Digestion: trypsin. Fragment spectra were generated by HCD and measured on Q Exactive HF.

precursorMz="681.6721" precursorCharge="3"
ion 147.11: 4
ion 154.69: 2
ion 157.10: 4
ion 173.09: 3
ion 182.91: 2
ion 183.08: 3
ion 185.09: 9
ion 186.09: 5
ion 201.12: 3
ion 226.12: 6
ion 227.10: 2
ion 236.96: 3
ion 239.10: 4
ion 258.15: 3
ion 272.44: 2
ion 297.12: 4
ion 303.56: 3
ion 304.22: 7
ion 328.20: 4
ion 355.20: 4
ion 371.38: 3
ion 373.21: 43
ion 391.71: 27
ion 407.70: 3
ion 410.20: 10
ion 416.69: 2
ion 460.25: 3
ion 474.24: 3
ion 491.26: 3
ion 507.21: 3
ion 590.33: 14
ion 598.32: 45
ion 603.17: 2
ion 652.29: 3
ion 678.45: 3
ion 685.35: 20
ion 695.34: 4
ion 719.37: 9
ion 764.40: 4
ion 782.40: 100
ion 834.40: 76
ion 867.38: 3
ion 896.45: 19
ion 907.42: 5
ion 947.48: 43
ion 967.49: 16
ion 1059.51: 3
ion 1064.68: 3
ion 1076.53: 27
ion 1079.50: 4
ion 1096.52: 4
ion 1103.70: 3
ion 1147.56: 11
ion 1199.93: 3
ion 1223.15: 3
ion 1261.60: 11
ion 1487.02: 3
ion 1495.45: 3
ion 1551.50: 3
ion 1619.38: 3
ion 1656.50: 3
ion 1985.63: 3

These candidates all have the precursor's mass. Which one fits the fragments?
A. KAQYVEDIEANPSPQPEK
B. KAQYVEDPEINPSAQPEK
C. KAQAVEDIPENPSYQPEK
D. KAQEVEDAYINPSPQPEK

A

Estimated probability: 0.99
Ion assignments: y1 147.11, y3 373.21, y5 598.32, y6 685.35, y7 782.40, y7(2+) 391.71, y8 896.45, y9 967.49, y10 1096.52, b3 328.20, b4 491.26, b5 590.33, b6 719.37, b7 834.40, b8 947.48, b8(2+) 474.24, b9 1076.53, b10 1147.56, b11 1261.60, y2-H2O 258.15, y3-H2O 355.20, y7-H2O 764.40, y10-NH3 1079.50, b9-NH3 1059.51, int. PS-CO 157.10, int. PS 185.09, int. AN 186.09, int. PQ 226.12, int. PE 227.10, int. PSPQ 410.20, int. YVED 507.21